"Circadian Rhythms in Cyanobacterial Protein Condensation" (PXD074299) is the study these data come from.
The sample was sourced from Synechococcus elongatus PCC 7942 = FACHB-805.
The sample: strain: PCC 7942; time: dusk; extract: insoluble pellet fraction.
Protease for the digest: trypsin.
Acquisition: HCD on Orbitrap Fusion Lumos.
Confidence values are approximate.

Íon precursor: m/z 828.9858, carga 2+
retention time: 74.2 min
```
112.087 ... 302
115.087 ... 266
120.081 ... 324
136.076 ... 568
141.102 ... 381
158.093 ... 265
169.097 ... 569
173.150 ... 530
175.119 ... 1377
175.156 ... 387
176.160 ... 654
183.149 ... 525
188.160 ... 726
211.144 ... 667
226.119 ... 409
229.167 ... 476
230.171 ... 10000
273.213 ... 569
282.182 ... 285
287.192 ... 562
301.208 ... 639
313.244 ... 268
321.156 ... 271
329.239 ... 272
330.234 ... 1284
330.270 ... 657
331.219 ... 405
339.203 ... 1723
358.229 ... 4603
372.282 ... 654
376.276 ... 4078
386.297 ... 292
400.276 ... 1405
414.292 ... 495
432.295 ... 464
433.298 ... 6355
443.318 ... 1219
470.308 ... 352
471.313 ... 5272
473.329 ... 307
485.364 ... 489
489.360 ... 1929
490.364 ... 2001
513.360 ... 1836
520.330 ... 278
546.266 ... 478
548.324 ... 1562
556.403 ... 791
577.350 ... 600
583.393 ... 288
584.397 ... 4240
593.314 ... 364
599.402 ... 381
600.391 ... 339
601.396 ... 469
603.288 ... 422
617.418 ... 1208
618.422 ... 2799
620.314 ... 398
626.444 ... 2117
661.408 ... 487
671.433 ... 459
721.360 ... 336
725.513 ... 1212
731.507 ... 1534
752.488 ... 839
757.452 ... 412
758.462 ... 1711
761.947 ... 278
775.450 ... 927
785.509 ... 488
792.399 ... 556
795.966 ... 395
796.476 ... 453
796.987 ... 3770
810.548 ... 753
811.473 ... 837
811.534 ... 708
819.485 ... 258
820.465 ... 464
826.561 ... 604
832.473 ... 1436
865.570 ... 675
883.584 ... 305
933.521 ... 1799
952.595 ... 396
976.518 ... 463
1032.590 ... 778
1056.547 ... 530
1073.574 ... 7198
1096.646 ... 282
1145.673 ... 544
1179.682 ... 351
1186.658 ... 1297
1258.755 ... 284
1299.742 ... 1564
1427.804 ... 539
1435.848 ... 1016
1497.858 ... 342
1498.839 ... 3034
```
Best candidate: (tmt)-QLIPAIATGPQYR
Posterior probability: 0.99
Chemical formula: C73[13C]4H126N19[15N]O20
Calculated mass: 1655.9562 Da
Intensity explained: 40%
Bond coverage: 9 of 12
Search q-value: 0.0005
Protein match: Phosphate ABC transporter permease (Synpcc7942_2135, Q31LA4)
Location: 12-24
Protein's organism: Synechococcus elongatus
Neutral mass: 1655.957 Da
Residues whose order the peaks leave open: G9-Y12
Peak labels: 112.087 is R-NH3 immonium; 136.076 is Y immonium; 158.093 is y1-NH3+; 175.119 is y1+; 230.171 is tag ion; 282.182 is internal IPA; 321.156 is y2-NH3+; 330.234 is a1+; 358.229 is b1+; 443.318 is a2+; 471.313 is b2+; 546.266 is y4-NH3+; 556.403 is a3+; 584.397 is b3+; 603.288 is y5-NH3+; 620.314 is y5+; 721.360 is y6+; 752.488 is b5+; 792.399 is y7+; 820.465 is parent-NH3++; 865.570 is b6+; 976.518 is y9+; 1056.547 is y10-NH3+; 1073.574 is y10+; 1186.658 is y11+; 1299.742 is y12+